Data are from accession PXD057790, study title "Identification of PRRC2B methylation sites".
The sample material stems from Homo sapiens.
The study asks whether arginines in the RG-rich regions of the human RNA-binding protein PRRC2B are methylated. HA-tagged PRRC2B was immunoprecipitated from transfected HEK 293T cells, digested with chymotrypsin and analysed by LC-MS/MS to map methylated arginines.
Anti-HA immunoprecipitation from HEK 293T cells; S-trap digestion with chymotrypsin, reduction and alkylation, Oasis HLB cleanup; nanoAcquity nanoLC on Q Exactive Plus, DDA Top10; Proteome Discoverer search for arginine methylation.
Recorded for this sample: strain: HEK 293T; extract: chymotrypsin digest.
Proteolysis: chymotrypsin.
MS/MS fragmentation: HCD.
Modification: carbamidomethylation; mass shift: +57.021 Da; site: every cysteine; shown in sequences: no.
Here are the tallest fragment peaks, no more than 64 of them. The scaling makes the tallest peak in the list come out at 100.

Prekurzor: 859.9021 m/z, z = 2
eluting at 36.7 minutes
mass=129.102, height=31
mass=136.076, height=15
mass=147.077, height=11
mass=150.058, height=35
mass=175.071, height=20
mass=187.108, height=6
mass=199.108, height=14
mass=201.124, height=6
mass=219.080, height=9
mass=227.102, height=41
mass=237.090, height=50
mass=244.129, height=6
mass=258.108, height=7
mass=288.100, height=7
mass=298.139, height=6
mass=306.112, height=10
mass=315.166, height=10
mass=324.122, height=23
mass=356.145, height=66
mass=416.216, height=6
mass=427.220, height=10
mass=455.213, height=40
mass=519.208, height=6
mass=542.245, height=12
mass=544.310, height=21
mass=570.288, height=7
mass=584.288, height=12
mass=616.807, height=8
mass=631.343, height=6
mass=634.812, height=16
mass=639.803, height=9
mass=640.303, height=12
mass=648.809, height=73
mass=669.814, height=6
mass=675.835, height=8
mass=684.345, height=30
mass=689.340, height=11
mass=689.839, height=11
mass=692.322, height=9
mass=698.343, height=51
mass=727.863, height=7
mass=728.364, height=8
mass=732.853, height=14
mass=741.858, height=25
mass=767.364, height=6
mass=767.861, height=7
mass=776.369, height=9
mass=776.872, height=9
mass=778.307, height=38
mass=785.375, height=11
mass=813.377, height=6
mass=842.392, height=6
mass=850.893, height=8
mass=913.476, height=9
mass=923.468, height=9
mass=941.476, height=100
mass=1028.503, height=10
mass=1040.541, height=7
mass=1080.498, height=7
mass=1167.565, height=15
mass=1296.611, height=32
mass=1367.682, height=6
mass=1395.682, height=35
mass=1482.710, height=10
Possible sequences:
1) KGETKSFYPEEVSSM [99%]
Modifications: none; Chemical formula: C75H115N17O27S; Bond coverage: 10 of 14; Protein: Heat shock cognate 71 kDa protein (HSPA8, P11142); Location: 108-122; Precursor neutral mass: 1717.790 Da; Cleavage: one end was not made by the enzyme; Residues whose order the peaks leave open: K1-E3, F7-Y8, P9-E10
Matched peaks: b8 at 941.476 | b11++ at 648.809 | PEE internal at 356.145 | b12++ at 698.343 | y2 at 237.090 | PE internal at 227.102 | PEEV internal at 455.213 | b12 at 1395.682 | y1 at 150.058 | b11 at 1296.611 | b13++ at 741.858 | y3 at 324.122 | b5 at 544.310 | SS internal at 175.071 | b10 at 1167.565 | Y immonium at 136.076 | b13-H2O++ at 732.853 | PE-CO internal at 199.108 | PEEVS internal at 542.245 | b11-H2O++ isotope at 640.303 | b10++ at 584.288 | SS-CO internal at 147.077 | b12-H2O++ isotope at 689.839 | b14++ at 785.375 | b12-H2O++ at 689.340 | y3-H2O at 306.112 | b13 at 1482.710 | b3 at 315.166 | b8-H2O at 923.468 | b11-H2O++ at 639.803 | b14-H2O++ isotope at 776.872 | y2-H2O at 219.080 | a8 at 913.476 | b14-H2O++ at 776.369 | prec-H2O++ at 850.893 | b4 at 416.216 | VS internal at 187.108 | b3-NH3 at 298.139 | YPEE internal at 519.208 | b6 at 631.343 | a12 at 1367.682